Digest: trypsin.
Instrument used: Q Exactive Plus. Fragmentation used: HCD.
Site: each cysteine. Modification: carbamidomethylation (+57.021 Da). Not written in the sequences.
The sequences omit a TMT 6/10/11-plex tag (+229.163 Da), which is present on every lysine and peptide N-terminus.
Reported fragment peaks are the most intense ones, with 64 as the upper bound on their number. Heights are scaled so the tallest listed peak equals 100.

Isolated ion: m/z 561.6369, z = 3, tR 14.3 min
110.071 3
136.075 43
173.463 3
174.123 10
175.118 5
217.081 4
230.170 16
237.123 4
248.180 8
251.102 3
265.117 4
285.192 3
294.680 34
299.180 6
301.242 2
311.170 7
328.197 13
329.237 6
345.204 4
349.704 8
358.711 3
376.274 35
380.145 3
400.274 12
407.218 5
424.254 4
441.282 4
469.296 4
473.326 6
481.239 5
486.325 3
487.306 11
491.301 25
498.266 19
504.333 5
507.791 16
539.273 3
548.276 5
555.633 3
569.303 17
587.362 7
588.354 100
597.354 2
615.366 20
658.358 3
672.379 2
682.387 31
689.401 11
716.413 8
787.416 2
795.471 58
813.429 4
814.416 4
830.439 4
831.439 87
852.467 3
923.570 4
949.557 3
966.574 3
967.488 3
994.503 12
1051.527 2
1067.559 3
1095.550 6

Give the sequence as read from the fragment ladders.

With m/z 561.6369 and charge 3+, the precursor has a neutral mass of 1681.889 Da.

y series, C-terminal residue first, counted from water plus a proton (19.018):
y1 376.274: +357.256 = K(+229.16)
y2 491.301: +115.027 = D
y3 588.354: +97.053 = P
y4 689.401: +101.047 = T
y5 852.467: +163.066 = Y
y6 967.488: +115.021 = D
From the end of the y ladder to the whole peptide (MH+): 715.41 = residues not identified by this step

Beginning at a proton (1.007), read the b ions from the N-terminus:
b1 329.237: +328.230 = V with the terminal +229.16
b2 400.274: +71.037 = A
b3 487.306: +87.032 = S
b4 615.366: +128.060 = Q
b5 716.413: +101.047 = T
b6 831.439: +115.026 = D
b7 994.503: +163.064 = Y
b8 1095.550: +101.047 = T
MH+ less water exceeds the last b ion by 569.34, corresponding to residues not identified by this step

We match the spectrum to VASQTDYTPDK, calculated mass 1681.893 Da.

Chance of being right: 0.99
Peaks accounted for: Y immonium = 136.08, internal TD = 217.08, tag ion = 230.17, internal YT-CO = 237.12, internal YT = 265.12, y3^2+ = 294.68, a1 = 301.24, b1 = 329.24, y4^2+ = 345.20, y1 = 376.27, internal TDY = 380.15, b2 = 400.27, b3-H2O = 469.30, b3 = 487.31, y2 = 491.30, p-H2O^3+ = 555.63, y3 = 588.35, b4-H2O = 597.35, b4 = 615.37, y4-NH3 = 672.38, y4 = 689.40, b5 = 716.41, b6-H2O = 813.43, b6-NH3 = 814.42, b6 = 831.44, y5 = 852.47, y6 = 967.49, b7 = 994.50, a8 = 1067.56, b8 = 1095.55